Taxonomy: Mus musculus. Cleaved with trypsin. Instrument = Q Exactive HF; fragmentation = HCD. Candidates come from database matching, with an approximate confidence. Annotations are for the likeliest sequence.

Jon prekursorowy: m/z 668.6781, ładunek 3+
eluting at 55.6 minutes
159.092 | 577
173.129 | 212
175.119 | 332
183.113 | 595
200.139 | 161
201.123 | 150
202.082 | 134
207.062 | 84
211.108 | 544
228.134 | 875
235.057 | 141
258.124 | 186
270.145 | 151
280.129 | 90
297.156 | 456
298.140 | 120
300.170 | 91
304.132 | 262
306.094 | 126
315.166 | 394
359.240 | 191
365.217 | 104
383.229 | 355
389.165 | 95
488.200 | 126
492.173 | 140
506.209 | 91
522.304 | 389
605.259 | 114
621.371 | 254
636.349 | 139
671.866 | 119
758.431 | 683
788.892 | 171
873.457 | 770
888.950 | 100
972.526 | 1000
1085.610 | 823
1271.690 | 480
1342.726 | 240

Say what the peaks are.
y8	972.526
b2	228.134
y9	1085.610
y7	873.457
y6	758.431
SL-H2O internal	183.113
W immonium	159.092
b2-NH3	211.108
y10	1271.690
b3-H2O	297.156
b3	315.166
y4	522.304
y1	175.119
SLC internal	304.132
y5	621.371
y11	1342.726
SL-CO internal	173.129
y3	359.240
AW internal	258.124
y13(2+)	788.892
a2	200.139
SL internal	201.123
CM internal	235.057
CMAW internal	492.173
y10(2+)	636.349
NS internal	202.082
CMA internal	306.094
b3-NH3	298.140
y11(2+)	671.866
y15(2+)	888.950
MAW internal	389.165
WL internal	300.170
CM-CO internal	207.062

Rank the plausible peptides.
LNSLCMAWLVDHVYAIR
Estimated probability: 99%

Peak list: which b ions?
b2 and b3.

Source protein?
Serine/threonine-protein phosphatase 2A 65 kDa regulatory subunit A alpha isoform (Ppp2r1a, Q76MZ3), residues 443 to 459; number of other genes with the same peptide: 1.